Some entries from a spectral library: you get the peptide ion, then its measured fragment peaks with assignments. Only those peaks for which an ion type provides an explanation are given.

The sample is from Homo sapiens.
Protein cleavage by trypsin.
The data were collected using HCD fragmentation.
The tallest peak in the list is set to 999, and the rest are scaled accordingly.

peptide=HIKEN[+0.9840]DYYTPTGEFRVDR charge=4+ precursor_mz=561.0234
[102.055,218] [immonium E]
[110.072,431] [immonium H]
[120.081,238] [immonium F]
[136.076,999] [immonium Y]
[171.113,103] [int. TP-CO]
[175.119,469] [y1]
[199.108,100] [int. TP]
[223.155,285] [a2]
[240.134,75] [int. KE-H2O]
[251.150,182] [b2]
[258.145,68] [int. KE]
[312.160,116] [b5(2+)]
[346.697,134] [y5(2+)]
[359.522,91] [y9(3+)]
[490.251,192] [y8(2+)]
[529.775,72] [y9-H2O(2+)]
[530.266,91] [y9-NH3(2+)]
[538.778,785] [y9(2+)]
[589.302,278] [y10(2+)]
[662.321,59] [y11-NH3(2+)]
[670.834,200] [y11(2+)]
[675.359,65] [y5-NH3]
[720.338,68] [b6-H2O]
[738.340,75] [b6]
[752.365,125] [y12(2+)]
[861.419,102] [y7-NH3]
[901.403,66] [b7]
[962.473,82] [y8-NH3]
Reliability: 0.99

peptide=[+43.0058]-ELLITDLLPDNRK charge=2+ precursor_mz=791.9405
[147.113,73] [y1]
[173.055,381] [b1]
[183.149,88] [int. LP-CO]
[187.144,622] [int. IT-CO]
[197.129,94] [int. IT-H2O]
[211.144,90] [int. LP]
[215.139,239] [int. IT]
[227.175,82] [int. LL]
[258.143,102] [a2]
[286.139,961] [b2]
[324.227,75] [int. LLP]
[330.166,72] [int. ITD]
[371.229,92] [a3]
[399.223,672] [b3]
[417.256,270] [y3]
[443.247,62] [int. LITD]
[512.308,263] [b4]
[536.291,82] [y9(2+)]
[592.836,89] [y10(2+)]
[595.349,65] [b5-H2O]
[612.308,60] [y5-NH3]
[613.357,73] [b5]
[629.335,782] [y5]
[705.918,76] [y12(2+)]
[710.376,69] [b6-H2O]
[742.418,266] [y6]
[855.503,340] [y7]
[970.534,315] [y8]
[1071.578,999] [y9]
[1184.662,533] [y10]
[1297.747,156] [y11]
Reliability: 0.99

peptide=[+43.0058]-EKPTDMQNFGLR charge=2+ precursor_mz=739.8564
[143.118,15] [int. GL-CO]
[145.061,17] [a1]
[158.093,11] [y1-NH3]
[171.113,46] [int. GL]
[173.056,30] [b1]
[175.119,74] [y1]
[199.108,35] [int. PT]
[226.156,17] [int. KP]
[283.140,20] [b2-H2O]
[284.124,12] [b2-NH3]
[296.124,21] [int. PTD-H2O]
[301.151,11] [b2]
[314.135,61] [int. PTD]
[345.225,49] [y3]
[381.177,12] [b3-NH3]
[398.204,11] [b3]
[492.294,43] [y4]
[573.234,16] [int. PTDMQ]
[580.778,14] [y10-H2O(2+)]
[589.309,21] [y5-NH3]
[589.785,149] [y10(2+)]
[606.336,84] [y5]
[644.828,17] [y11-H2O(2+)]
[645.320,12] [y11-NH3(2+)]
[653.833,68] [y11(2+)]
[687.276,17] [int. PTDMQN]
[717.368,20] [y6-NH3]
[731.346,23] [prec-NH3(2+)]
[734.395,104] [y6]
[848.409,13] [y7-NH3]
[865.436,268] [y7]
[963.438,16] [y8-NH3]
[980.463,216] [y8]
[1063.499,31] [y9-H2O]
[1081.510,217] [y9]
[1160.551,39] [y10-H2O]
[1161.541,54] [y10-NH3]
[1178.563,999] [y10]
Reliability: 0.99

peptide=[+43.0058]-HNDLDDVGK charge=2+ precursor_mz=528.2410
[129.102,581] [y1-H2O]
[130.086,331] [y1-NH3]
[147.113,513] [y1]
[153.077,339] [a1]
[181.072,999] [b1]
[186.124,215] [y2-H2O]
[187.108,83] [y2-NH3]
[204.135,899] [y2]
[230.077,90] [int. ND]
[278.089,94] [b2-NH3]
[303.203,534] [y3]
[343.161,97] [int. NDL]
[344.146,135] [int. DLD]
[393.116,518] [b3-NH3]
[418.231,145] [y4]
[459.173,82] [int. DLDD]
[506.200,97] [b4-NH3]
[519.730,73] [prec-NH3(2+)]
[533.257,127] [y5]
[621.227,120] [b5-NH3]
[646.342,128] [y6]
[736.254,277] [b6-NH3]
[753.284,54] [b6]
[761.368,84] [y7]
[875.411,238] [y8]
Reliability: 0.99

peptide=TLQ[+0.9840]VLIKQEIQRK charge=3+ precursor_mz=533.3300
[129.103,241] [y1-H2O]
[147.114,75] [y1]
[187.145,999] [a2]
[197.130,59] [b2-H2O]
[215.140,399] [b2]
[465.278,144] [y7(2+)]
[521.827,80] [y8(2+)]
[544.360,79] [y4]
[578.369,298] [y9(2+)]
[627.907,247] [y10(2+)]
[673.404,76] [y5]
[683.423,103] [y11-H2O(2+)]
[683.917,204] [y11-NH3(2+)]
[692.424,975] [y11(2+)]
[748.969,87] [y12(2+)]
[801.461,331] [y6]
[929.557,102] [y7]
[1042.634,83] [y8]
Reliability: 0.99